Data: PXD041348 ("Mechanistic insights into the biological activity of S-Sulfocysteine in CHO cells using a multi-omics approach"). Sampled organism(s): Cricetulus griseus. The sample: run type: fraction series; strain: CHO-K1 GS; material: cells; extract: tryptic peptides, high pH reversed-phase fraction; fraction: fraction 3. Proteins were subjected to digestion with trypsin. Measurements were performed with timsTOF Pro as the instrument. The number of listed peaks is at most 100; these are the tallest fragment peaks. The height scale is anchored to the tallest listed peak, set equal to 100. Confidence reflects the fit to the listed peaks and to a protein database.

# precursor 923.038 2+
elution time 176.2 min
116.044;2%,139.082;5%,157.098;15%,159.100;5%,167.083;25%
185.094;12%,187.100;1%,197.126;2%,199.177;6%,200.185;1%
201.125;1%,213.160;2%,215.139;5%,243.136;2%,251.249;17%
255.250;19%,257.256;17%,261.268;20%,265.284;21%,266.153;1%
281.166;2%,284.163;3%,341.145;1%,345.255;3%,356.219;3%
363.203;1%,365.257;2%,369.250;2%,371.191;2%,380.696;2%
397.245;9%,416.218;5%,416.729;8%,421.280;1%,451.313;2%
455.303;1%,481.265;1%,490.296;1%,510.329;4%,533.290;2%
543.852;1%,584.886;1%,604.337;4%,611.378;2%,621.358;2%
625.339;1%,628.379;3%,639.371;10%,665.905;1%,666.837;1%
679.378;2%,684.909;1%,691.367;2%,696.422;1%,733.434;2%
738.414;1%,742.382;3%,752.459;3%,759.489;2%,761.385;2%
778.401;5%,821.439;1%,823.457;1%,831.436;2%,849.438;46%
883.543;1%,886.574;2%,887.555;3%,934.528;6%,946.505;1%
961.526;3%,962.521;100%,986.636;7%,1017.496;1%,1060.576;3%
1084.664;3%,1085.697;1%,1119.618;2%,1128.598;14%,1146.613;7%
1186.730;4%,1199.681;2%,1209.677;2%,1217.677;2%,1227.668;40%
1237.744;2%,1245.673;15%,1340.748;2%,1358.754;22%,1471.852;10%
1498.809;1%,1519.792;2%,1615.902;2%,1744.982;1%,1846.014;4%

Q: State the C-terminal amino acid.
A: Leucine or isoleucine, L/I.

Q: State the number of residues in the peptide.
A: Peptide length = 15 residues.

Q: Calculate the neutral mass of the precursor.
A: 1844.061 Da; that is (m/z − 1.00728) times 2.

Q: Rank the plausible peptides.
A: [+304.2071]-GQNSSALPSVLLELL
Assignment confidence: 0.99
Could also be: -

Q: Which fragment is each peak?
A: {"int. PS-CO": 157.098, "int. PS-H2O": 167.083, "int. PS": 185.094, "int. VL": 213.160, "int. LE-CO": 215.139, "int. LE": 243.136, "y3-H2O": 356.219, "int. LPSV": 397.245, "b2": 490.296, "int. PSVLL": 510.329, "b3": 604.337, "int. PSVLLE": 639.371, "b4": 691.367, "b5-NH3": 761.385, "b5": 778.401, "a6": 821.439, "b6-H2O": 831.436, "b6": 849.438, "y8": 883.543, "a7": 934.528, "b7": 962.521, "b9-H2O": 1128.598, "b9": 1146.613, "a10": 1217.677, "b10-H2O": 1227.668, "b10": 1245.673, "b11-H2O": 1340.748, "b11": 1358.754, "b12": 1471.852}

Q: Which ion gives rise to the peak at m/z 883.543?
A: The peak at m/z 883.543 is assigned to y8, which represents the last 8 residues (PSVLLELL), charge 1+.

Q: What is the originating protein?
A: Dual E2 ubiquitin-conjugating enzyme/E3 ubiquitin-protein ligase BIRC6 (Birc6, A0A9J7GBH6), residues 4365 to 4379; the same sequence is also encoded elsewhere (other genes: 1).

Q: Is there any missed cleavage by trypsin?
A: Count: 0.

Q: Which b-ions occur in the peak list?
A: b2, b3, b4, b5, b6, b7, b9, b10, b11 and b12.